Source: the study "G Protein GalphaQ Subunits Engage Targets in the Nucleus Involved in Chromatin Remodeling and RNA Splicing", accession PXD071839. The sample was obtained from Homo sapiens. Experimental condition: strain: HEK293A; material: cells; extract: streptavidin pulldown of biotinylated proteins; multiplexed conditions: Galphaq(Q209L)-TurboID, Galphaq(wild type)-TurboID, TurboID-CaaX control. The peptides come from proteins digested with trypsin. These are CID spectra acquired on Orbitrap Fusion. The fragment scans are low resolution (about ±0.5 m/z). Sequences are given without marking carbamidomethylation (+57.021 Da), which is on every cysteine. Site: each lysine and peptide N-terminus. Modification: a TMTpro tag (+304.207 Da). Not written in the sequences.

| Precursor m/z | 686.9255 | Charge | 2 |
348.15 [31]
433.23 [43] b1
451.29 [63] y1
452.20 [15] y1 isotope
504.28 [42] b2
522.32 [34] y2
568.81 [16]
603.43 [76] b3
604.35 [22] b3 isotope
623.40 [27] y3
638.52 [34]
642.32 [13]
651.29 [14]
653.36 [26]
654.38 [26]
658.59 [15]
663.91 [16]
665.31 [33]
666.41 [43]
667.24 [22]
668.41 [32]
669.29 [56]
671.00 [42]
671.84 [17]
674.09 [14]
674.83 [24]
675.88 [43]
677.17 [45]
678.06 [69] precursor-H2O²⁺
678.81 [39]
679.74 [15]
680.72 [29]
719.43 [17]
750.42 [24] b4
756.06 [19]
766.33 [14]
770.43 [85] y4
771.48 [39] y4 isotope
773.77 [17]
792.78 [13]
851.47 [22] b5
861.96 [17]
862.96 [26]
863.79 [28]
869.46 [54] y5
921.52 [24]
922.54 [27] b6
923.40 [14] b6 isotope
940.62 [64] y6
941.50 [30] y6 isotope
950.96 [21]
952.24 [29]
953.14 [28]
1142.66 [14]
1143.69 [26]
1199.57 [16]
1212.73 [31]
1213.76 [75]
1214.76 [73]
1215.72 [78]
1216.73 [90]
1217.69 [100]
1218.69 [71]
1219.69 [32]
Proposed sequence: QAVFTAK
Posterior probability: 99%
Close rivals: none close
PTMs: only the fixed ones | Molecular formula: C51[13C]14H107N11[15N]4O16 | Precursor mass error: -0.5 ppm | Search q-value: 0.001 | Protein match: Ubiquitin carboxyl-terminal hydrolase 34 (USP34, Q70CQ2) | Residues: 1920-1926 | Organism: Homo sapiens